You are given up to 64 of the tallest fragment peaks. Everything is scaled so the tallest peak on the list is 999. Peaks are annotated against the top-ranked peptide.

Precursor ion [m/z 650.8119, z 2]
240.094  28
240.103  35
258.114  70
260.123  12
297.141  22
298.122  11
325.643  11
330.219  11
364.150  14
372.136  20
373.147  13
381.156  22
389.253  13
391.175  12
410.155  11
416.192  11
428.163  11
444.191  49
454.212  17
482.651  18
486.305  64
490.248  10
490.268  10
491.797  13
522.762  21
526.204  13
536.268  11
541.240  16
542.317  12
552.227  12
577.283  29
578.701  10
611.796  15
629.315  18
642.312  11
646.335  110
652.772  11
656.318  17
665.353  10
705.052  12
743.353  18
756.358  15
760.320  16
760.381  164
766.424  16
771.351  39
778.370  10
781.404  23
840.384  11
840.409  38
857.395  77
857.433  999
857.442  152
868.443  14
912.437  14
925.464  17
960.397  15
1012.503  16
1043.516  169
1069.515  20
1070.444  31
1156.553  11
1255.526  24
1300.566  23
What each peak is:
389.253: y3
486.305: y4
646.335: y5
760.381: y6
857.433: y7
1043.516: y8
444.191: b3
541.240: b4
629.315: y5-NH3
743.353: y6-NH3
840.409: y7-NH3
577.283: y9-H2O(2+)
416.192: a3
372.136: int(PNC(cam))
Likeliest peptide: EQWPNC(cam)PTIR - 99%
Mods: carbamidomethylation on C6
Elemental formula: C56H85N17O17S
Precursor error: +4.8 ppm
Matched intensity: 62%
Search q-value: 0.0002
Order not shown by the fragments: E1-Q2, T8-R10

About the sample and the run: Protease used: trypsin. What were the spectra measured on? timsTOF Pro.